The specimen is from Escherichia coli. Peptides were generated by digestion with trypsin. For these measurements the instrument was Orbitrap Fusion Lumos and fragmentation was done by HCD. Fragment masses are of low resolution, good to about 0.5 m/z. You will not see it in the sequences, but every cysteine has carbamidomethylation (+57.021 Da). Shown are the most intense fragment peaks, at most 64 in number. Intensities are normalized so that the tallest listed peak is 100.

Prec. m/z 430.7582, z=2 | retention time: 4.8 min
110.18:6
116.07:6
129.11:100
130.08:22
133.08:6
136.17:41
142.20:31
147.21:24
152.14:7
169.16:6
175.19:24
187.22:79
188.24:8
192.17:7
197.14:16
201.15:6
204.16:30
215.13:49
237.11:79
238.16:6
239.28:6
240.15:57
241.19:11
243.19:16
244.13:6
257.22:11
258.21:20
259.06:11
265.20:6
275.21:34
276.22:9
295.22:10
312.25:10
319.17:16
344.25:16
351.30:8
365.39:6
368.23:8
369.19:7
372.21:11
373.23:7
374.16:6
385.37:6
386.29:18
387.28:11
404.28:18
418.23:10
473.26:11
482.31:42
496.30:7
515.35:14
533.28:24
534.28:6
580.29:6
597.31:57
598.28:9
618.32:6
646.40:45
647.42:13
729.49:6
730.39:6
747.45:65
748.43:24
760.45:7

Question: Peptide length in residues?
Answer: The peptide is 7 residues long.

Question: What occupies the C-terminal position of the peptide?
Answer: Lysine (K)

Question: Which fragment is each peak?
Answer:
147.21: y1
275.21: y2
404.28: y3
533.28: y4
646.40: y5
747.45: y6
215.13: b2
129.11: y1-H2O
257.22: y2-H2O
386.29: y3-H2O
729.49: y6-H2O
197.14: b2-H2O
187.22: a2
258.21: y2-NH3 or y4-H2O(2+)
534.28: y4 M+1
647.42: y5 M+1
748.43: y6 M+1

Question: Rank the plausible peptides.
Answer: ITLEEKK (almost certain, 99%)

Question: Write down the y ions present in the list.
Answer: y1, y2, y3, y4, y5 and y6.

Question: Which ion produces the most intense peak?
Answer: m/z 129.11 represents y1-H2O, namely the last residue (K), charge 1+ after loss of water.

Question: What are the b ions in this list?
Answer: b2.

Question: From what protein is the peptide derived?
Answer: Intermembrane phospholipid transport system binding protein MlaC (mlaC, P0ADV7), residues 205 to 211.